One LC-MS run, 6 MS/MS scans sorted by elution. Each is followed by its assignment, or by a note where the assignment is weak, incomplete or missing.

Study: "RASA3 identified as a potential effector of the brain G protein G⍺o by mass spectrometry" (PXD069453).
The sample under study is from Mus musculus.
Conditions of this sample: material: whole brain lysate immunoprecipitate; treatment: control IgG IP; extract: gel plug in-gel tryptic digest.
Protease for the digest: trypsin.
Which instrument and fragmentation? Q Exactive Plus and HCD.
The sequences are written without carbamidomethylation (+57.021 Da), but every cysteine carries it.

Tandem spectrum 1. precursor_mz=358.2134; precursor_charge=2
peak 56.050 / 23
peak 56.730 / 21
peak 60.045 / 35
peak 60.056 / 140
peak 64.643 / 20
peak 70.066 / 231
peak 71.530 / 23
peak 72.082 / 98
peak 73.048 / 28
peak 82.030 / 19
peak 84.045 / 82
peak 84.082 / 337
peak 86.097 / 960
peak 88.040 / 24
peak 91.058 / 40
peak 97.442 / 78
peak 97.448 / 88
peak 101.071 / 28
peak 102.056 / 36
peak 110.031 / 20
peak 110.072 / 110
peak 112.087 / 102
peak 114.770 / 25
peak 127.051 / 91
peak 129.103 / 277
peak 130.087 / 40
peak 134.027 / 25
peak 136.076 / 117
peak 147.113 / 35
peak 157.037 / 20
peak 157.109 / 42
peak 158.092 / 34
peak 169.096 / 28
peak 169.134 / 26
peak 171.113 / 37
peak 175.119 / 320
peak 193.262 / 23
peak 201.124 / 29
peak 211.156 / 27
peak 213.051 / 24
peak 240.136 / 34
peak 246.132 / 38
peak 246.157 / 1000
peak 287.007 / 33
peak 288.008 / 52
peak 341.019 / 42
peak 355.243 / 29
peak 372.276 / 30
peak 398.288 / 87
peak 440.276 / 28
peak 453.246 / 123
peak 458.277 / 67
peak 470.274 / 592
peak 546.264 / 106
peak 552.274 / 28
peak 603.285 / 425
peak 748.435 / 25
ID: unknown

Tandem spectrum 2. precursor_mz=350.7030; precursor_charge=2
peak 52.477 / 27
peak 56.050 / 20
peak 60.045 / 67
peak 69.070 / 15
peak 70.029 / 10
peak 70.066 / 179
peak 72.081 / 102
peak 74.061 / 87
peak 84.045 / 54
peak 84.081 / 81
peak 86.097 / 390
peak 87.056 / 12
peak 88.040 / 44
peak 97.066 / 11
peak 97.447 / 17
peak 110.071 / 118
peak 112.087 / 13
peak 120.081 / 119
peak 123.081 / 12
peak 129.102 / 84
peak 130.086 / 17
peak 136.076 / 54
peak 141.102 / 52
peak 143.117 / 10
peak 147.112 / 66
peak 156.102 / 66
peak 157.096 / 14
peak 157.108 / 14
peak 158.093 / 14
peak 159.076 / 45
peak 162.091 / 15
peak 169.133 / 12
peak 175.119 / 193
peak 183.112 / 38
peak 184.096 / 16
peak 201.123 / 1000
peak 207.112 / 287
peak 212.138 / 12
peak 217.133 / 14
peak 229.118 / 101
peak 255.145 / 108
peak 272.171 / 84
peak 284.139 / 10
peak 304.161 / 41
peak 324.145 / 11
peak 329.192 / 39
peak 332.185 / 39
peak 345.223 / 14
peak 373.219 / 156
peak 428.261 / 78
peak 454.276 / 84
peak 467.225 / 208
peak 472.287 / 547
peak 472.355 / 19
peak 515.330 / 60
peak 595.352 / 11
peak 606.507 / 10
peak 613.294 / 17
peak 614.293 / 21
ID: not identified

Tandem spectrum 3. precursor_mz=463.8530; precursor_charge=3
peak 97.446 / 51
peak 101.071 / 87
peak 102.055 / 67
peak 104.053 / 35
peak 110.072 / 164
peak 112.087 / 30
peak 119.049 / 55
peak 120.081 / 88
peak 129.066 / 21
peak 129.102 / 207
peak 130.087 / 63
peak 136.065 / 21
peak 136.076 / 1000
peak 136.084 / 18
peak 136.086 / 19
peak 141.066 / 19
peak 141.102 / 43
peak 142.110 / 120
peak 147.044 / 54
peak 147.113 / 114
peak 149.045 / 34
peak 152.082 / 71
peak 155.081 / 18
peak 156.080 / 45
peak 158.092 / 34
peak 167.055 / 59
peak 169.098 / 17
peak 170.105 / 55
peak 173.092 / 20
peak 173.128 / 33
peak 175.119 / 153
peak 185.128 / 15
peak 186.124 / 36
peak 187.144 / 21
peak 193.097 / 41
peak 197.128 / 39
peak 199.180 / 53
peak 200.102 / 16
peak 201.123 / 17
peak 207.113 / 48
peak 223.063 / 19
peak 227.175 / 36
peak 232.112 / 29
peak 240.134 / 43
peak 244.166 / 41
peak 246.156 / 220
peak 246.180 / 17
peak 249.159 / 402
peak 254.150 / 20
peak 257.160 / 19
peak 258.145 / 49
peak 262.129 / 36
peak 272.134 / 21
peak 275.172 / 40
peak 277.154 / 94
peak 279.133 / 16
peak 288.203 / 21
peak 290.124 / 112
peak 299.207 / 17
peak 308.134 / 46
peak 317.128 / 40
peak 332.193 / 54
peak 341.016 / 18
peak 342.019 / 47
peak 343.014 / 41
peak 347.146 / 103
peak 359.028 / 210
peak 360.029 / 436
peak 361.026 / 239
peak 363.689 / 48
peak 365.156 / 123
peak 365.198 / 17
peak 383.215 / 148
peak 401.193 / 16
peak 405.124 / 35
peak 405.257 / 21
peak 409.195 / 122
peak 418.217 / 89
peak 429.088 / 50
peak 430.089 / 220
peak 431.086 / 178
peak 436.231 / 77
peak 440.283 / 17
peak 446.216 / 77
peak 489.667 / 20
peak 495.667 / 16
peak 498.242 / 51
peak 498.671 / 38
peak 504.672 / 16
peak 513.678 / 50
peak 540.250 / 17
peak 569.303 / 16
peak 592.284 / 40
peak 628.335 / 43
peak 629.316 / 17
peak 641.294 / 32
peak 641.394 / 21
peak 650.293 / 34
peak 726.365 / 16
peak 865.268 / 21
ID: none found

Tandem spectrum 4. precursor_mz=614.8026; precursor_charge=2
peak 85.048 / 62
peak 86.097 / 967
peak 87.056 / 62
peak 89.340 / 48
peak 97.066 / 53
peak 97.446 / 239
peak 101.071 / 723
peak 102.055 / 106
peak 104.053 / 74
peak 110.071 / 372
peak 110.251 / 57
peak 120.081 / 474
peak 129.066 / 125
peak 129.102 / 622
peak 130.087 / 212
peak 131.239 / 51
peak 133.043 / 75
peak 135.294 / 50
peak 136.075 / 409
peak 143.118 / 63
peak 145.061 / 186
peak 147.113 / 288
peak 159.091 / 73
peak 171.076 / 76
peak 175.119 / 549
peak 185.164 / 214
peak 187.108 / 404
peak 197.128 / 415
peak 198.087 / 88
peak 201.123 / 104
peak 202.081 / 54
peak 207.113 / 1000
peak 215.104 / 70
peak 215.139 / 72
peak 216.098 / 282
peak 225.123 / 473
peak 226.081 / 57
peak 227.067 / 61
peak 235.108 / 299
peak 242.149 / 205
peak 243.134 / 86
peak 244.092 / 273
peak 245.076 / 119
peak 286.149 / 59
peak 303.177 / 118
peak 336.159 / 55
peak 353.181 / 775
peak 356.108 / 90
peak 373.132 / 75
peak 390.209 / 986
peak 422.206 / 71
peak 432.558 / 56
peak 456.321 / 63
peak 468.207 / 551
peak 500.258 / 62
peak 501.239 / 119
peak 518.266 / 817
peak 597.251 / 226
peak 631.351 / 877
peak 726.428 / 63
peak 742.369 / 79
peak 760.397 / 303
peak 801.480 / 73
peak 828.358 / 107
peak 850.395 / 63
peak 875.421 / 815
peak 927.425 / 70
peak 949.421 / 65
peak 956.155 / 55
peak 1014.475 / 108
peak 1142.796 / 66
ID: none found

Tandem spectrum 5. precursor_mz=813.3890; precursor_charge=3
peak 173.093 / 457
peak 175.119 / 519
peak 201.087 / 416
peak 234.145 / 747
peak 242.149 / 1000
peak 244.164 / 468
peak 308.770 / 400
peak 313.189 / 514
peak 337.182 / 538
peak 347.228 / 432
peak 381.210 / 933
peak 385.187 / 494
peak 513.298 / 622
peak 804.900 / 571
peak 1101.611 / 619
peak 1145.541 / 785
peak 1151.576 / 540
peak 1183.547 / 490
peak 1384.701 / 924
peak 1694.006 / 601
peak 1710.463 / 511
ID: not identified

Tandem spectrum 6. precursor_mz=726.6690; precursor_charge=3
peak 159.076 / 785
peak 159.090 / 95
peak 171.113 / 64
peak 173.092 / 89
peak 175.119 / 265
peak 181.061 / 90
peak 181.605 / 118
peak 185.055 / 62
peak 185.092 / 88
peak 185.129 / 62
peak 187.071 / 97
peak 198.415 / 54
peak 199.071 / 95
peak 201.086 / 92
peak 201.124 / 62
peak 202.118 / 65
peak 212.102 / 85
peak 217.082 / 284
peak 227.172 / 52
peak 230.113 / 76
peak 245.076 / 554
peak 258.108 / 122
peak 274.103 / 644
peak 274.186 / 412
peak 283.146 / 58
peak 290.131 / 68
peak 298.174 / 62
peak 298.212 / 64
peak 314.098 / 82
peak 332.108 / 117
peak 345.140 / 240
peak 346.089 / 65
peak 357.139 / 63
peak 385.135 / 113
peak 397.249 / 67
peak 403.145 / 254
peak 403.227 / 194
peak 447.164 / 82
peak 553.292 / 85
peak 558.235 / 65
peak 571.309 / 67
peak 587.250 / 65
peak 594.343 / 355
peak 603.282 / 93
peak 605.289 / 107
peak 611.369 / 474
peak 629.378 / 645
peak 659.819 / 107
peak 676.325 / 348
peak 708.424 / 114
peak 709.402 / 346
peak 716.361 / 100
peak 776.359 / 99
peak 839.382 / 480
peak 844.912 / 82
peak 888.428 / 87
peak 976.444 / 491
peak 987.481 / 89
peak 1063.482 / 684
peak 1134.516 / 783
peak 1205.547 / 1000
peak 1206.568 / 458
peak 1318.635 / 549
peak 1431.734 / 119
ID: unassigned